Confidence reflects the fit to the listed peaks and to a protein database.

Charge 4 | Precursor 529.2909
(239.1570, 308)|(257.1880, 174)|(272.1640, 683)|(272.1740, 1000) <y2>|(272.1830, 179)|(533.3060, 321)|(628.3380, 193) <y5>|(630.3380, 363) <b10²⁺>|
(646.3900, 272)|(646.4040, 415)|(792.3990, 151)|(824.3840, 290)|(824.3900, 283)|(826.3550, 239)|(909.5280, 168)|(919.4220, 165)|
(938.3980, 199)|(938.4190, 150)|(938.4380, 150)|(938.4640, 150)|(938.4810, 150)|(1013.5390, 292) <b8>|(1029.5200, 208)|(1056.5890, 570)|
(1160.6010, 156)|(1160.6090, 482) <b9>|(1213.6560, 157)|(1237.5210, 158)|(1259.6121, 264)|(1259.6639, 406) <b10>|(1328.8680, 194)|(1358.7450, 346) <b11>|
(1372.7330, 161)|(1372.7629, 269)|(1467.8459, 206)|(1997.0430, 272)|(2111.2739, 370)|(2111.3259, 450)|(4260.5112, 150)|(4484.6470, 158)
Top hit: KEIHLYQTFVVQLQDPR 90%
Modifications: none | Calculated monoisotopic mass: 2113.1320 Da | Explained intensity: 27% | Species: Homo sapiens | Neutral mass: 2113.134 Da | Order not fixed by the main ion series: K1-T8, L13-D15, P16-R17

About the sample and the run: Taxonomy: Homo sapiens. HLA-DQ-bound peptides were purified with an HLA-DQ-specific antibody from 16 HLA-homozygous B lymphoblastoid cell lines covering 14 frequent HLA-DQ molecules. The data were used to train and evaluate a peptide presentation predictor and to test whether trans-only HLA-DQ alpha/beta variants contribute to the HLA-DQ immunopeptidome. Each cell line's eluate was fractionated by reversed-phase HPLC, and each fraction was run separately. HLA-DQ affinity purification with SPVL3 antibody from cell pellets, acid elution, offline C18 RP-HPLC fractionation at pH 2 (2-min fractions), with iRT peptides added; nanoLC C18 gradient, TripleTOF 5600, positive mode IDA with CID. Conditions of this sample: run type: fraction series; strain: IHW09013; material: HLA-homozygous B lymphoblastoid cells; medium: RPMI with 15% fetal bovine serum and sodium pyruvate; extract: HLA-DQ-bound peptides (SPVL3 antibody affinity eluate); fraction: RP-HPLC fraction 23. The experiment did not involve protease digestion of the sample. Instrument used: TripleTOF 5600.